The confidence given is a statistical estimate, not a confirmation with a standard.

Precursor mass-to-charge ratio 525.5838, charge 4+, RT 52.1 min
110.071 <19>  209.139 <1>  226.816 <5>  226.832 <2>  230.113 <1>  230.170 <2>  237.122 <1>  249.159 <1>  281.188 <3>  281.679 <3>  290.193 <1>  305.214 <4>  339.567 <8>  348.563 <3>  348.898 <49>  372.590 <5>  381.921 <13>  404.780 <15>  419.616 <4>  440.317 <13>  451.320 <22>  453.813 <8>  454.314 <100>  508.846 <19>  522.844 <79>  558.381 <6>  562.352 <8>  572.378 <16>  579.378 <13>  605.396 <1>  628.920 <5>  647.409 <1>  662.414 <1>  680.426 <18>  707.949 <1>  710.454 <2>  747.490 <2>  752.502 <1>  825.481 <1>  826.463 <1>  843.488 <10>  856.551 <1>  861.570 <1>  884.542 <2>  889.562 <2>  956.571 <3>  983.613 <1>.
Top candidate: [+304.2071]-K[+304.2071]AVHVLYTQK[+304.2071] (very strong)
Modified residues: a TMTpro tag on the N-terminus, a TMTpro tag on K1 and a TMTpro tag on K10 | Formula: C79[13C]21H166N18[15N]6O23 | Monoisotopic mass: 2098.3084 Da | Error: -1.1 ppm | Backbone bonds with an ion: 8 of 9 | Protein: Swiss Army Knife 2H phosphoesterase domain-containing protein (Bd2054, Q6MLF7) | Residues: 150-159 | Protein's organism: Bdellovibrio bacteriovorus | Measured neutral mass: 2098.306 Da
Annotated peaks:
m/z 110.071: imm H
m/z 230.113: int(TQ)
m/z 281.679: y2-NH3++
m/z 290.193: y2++
m/z 305.214: whole tag
m/z 348.898: b4+++
m/z 381.921: b5+++
m/z 404.780: b2++
m/z 419.616: b6+++
m/z 451.320: y1
m/z 454.314: b3++
m/z 522.844: b4++
m/z 562.352: y2-NH3
m/z 572.378: b5++
m/z 579.378: y2
m/z 628.920: b6++
m/z 662.414: y3-H2O
m/z 680.426: y3
m/z 710.454: b7++
m/z 825.481: y4-H2O
m/z 826.463: y4-NH3
m/z 843.488: y4
m/z 956.571: y5

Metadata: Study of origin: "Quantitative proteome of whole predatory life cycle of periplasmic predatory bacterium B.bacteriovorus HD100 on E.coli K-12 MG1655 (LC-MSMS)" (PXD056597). Sample source (organism): Bdellovibrio bacteriovorus HD100. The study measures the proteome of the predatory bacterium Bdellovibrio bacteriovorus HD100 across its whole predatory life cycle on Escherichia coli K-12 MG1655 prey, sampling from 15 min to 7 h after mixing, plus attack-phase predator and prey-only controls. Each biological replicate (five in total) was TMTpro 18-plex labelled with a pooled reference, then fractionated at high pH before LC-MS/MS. The sample: strain: HD100 and K-12 MG1655; material: cell pellet; genotype: wild type; medium: Ca/HEPES buffer. The peptides result from digestion with trypsin. MS/MS acquired on Orbitrap Fusion Lumos.